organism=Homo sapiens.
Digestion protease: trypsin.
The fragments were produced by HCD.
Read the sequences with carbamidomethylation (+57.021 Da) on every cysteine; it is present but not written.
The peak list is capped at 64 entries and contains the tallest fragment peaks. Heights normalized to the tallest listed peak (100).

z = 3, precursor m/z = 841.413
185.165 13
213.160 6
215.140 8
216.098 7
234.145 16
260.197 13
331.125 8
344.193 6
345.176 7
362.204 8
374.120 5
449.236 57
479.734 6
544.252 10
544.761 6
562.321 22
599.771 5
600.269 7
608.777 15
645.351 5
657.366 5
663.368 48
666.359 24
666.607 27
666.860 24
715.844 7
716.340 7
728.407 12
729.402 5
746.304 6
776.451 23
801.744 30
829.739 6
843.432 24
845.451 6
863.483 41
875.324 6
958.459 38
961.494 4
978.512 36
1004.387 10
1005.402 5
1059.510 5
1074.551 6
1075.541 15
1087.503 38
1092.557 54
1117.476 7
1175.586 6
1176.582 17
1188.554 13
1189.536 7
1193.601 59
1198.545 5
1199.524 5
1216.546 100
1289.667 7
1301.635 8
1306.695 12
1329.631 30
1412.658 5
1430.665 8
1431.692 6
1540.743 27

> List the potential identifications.
VLSRNSADDEELTNDSLTLSQSK (99%)

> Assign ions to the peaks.
m/z 1216.546: b11
m/z 1193.601: y11
m/z 449.236: y4
m/z 1092.557: y10
m/z 663.368: y6
m/z 863.483: y8
m/z 1087.503: b10
m/z 958.459: b9
m/z 978.512: y9
m/z 1329.631: b12
m/z 843.432: b8
m/z 776.451: y7
m/z 562.321: y5
m/z 1176.582: y11-NH3
m/z 234.145: y2
m/z 608.777: b11²⁺
m/z 1188.554: b22²⁺
m/z 185.165: a2
m/z 1306.695: y12
m/z 728.407: b7
m/z 544.252: b10²⁺
m/z 1430.665: b13
m/z 1301.635: a12
m/z 215.140: int. LT
m/z 362.204: y3
m/z 331.125: int. TND
m/z 716.340: b13²⁺ isotope
m/z 216.098: int. TN
m/z 600.269: b11-H2O²⁺ isotope
m/z 345.176: y3-NH3
m/z 715.844: b13²⁺
m/z 1289.667: y12-NH3
m/z 344.193: y3-H2O
m/z 213.160: b2
m/z 1074.551: y10-H2O
m/z 479.734: b9²⁺
m/z 1175.586: y11-H2O
m/z 599.771: b11-H2O²⁺
m/z 1059.510: a10
m/z 1199.524: b11-NH3
m/z 657.366: b6
m/z 374.120: int. DEE
m/z 645.351: y6-H2O
m/z 1412.658: b13-H2O
m/z 1198.545: b11-H2O